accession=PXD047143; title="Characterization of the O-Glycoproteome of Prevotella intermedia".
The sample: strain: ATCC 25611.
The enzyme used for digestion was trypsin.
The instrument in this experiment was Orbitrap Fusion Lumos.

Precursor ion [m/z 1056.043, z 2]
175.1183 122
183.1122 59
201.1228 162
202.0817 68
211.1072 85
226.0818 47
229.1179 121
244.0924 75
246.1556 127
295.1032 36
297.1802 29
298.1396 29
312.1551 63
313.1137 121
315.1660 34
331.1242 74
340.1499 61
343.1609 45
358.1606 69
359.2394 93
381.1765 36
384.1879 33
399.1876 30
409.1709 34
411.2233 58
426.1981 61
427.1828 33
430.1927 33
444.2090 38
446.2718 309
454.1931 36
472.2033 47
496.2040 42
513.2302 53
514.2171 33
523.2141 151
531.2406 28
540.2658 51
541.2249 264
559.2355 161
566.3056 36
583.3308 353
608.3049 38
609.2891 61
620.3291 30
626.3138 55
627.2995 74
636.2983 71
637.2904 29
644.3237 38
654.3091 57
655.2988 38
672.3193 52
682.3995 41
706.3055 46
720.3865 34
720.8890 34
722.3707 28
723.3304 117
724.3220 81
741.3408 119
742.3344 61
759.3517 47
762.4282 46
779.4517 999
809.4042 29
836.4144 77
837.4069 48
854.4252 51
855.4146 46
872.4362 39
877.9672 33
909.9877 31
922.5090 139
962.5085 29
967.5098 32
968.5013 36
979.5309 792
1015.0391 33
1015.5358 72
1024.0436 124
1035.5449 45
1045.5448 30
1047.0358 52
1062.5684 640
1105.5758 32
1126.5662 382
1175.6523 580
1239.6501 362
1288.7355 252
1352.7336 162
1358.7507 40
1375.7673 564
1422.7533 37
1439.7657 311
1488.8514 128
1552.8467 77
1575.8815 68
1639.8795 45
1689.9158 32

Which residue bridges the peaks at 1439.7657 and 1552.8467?
The match is leucine or isoleucine (L/I): gap 113.0810, residue mass 113.0841.

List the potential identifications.
EVENSLSLLMSEPVHSIAR
Confidence: 0.99
Alternatives: nothing close

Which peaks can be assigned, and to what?
779.4517 is y7+; 1126.5662 is y10+; 1239.6501 is y11+; 583.3308 is y5+; 1439.7657 is y13+; 446.2718 is y4+; 541.2249 is b5-H2O+; 1352.7336 is y12+; 201.1228 is a2+; 559.2355 is b5+; 246.1556 is y2+; 175.1183 is y1+; 313.1137 is internal ENS-H2O; 229.1179 is b2+; 741.3408 is b7-H2O+; 359.2394 is y3+; 211.1072 is b2-H2O+; 1552.8467 is y14+; 244.0924 is internal EN; 331.1242 is internal ENS; 358.1606 is b3+; 202.0817 is internal NS; 340.1499 is b3-H2O+; 654.3091 is b6-H2O+; 1047.0358 is parent-H2O++; 672.3193 is b6+; 854.4252 is b8-H2O+; 759.3517 is b7+; 226.0818 is internal EN-H2O; 472.2033 is b4+; 762.4282 is y7-NH3+; 855.4146 is b8-NH3+; 1639.8795 is y15+; 343.1609 is internal VEN; 682.3995 is y6+; 872.4362 is b8+; 444.2090 is a4+; 644.3237 is a6+; 655.2988 is b6-NH3+; 454.1931 is b4-H2O+; 968.5013 is b9-NH3+; 566.3056 is y5-NH3+; 720.8890 is y13++ 13C; 720.3865 is y13++; 315.1660 is internal NSL; 430.1927 is internal VENS; 967.5098 is b9-H2O+; 620.3291 is y11++; 531.2406 is a5+

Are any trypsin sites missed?
None present.

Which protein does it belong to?
Multidrug transporter (CTM62_08240, A0A2D3L809), residues 240 to 258.

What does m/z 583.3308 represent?
That's y5+ at m/z 583.3308, in other words the last 5 residues (HSIAR), charge 1+.

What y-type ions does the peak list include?
y1, y2, y3, y4, y5, y6, y7, y10, y11, y12, y13, y14 and y15.